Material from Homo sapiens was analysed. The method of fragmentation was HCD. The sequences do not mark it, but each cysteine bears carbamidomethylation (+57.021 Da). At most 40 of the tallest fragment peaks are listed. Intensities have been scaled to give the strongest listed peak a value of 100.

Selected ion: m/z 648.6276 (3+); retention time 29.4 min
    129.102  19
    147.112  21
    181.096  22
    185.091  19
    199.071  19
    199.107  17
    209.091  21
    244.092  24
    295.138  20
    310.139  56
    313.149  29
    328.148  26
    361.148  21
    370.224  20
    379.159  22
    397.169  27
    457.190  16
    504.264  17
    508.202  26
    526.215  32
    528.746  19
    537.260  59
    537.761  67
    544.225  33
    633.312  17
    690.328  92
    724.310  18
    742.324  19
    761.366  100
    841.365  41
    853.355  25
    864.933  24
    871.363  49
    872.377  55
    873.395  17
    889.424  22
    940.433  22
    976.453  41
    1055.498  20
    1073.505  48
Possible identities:
1. EPTSEPTEPSQAGEDLEK: confident
Chemical formula: C80H126N20O36
Theoretical neutral mass: 1942.8644 Da
Precursor error: -1.7 ppm
Backbone bonds with an ion: 11 of 17
Measured neutral mass: 1942.861 Da
Order not shown by the fragments: E1-T3, S4-E5, P6-T7, D15-E17
Annotated peaks: 129.102: y1-H2O, 147.112: y1, 185.091: internal PS, 199.107: a2, 209.091: b2-H2O, 295.138: internal PSQ-H2O, 310.139: b3-H2O, 313.149: internal PSQ, 328.148: b3, 397.169: b4-H2O, 457.190: internal EPTE, 504.264: y4, 526.215: b5-H2O, 528.746: y10-NH3(2+), 537.260: y10(2+), 537.761: y10(2+)+i, 544.225: b5, 633.312: y5, 690.328: y6, 724.310: b7-H2O, 742.324: b7, 761.366: y7, 853.355: b8-H2O, 871.363: b8, 889.424: y8, 976.453: y9, 1055.498: y10-H2O, 1073.505: y10